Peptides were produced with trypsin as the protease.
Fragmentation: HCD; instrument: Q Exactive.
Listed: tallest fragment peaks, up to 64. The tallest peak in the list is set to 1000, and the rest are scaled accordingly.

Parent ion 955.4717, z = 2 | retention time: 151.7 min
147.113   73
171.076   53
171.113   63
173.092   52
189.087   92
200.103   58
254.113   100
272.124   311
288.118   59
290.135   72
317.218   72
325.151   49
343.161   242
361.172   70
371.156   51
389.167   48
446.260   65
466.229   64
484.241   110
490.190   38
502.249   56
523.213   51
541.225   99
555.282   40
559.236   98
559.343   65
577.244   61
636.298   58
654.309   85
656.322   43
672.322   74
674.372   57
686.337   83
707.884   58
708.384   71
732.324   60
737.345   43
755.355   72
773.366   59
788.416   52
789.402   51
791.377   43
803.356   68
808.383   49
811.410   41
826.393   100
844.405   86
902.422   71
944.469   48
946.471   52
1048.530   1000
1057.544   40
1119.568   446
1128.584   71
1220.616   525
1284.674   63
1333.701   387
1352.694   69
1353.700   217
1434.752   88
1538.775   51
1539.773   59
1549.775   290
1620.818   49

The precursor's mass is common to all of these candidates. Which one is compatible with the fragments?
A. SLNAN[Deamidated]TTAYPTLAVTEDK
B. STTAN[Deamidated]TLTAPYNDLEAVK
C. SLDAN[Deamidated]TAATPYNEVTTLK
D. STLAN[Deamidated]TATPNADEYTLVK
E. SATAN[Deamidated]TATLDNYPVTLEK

Option B.

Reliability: secure
Matched peaks:
  147.11 y1
  317.22 y3
  446.26 y4
  559.34 y5
  674.37 y6
  788.42 y7
  1048.53 y9
  1119.57 y10
  1220.62 y11
  1333.70 y12
  1434.75 y13
  1549.78 y14
  1620.82 y15
  189.09 b2
  290.14 b3
  361.17 b4
  577.24 b6
  791.38 b8
  171.08 b2-18
  272.12 b3-18
  343.16 b4-18
  559.24 b6-18
  672.32 b7-18
  773.37 b8-18
  844.41 b9-18
  946.47 precursor-18^2
  171.11 int AV
  173.09 int TA
  288.12 int TAN[Deamidated]
  389.17 int TTAN[Deamidated]
  490.19 int PYND
  732.32 int PYNDLE